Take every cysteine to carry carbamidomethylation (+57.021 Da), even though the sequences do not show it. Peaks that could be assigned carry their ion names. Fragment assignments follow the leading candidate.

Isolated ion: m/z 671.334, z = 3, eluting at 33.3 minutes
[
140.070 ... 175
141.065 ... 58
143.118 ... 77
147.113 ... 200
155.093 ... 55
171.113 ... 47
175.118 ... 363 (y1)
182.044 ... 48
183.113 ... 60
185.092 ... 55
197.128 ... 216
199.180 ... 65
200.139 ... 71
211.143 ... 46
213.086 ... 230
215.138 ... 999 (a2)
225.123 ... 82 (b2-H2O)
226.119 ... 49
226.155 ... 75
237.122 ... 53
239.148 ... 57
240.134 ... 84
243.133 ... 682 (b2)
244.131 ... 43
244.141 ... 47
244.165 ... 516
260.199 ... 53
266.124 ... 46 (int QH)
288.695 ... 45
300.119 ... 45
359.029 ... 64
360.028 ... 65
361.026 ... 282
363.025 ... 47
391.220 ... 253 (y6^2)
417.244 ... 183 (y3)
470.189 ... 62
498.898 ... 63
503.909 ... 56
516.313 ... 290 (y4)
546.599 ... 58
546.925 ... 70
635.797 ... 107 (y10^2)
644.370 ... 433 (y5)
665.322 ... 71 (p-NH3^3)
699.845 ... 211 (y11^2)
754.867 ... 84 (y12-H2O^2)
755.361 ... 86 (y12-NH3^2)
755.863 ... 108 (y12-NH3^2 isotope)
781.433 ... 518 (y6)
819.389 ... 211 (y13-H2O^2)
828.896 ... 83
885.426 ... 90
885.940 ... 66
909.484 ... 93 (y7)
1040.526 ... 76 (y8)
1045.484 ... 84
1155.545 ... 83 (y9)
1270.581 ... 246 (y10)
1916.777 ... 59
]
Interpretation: ELLEQKDDMQHQVLER at M+1
Certainty: 80%
Other contenders: ELLEQ[+0.9840]KDDMQHQVLER 10%
From protein: Dedicator of cytokinesis protein 2 (DOCK2, Q92608)

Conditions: The specimen is from Homo sapiens. Sample conditions: clinical group: rheumatoid arthritis; material: CD19+ B cells; treatment: tocilizumab; time: 4 months; method: LC-MS/MS Q Exactive. Digestion was done with trypsin. How were the ions fragmented? By HCD.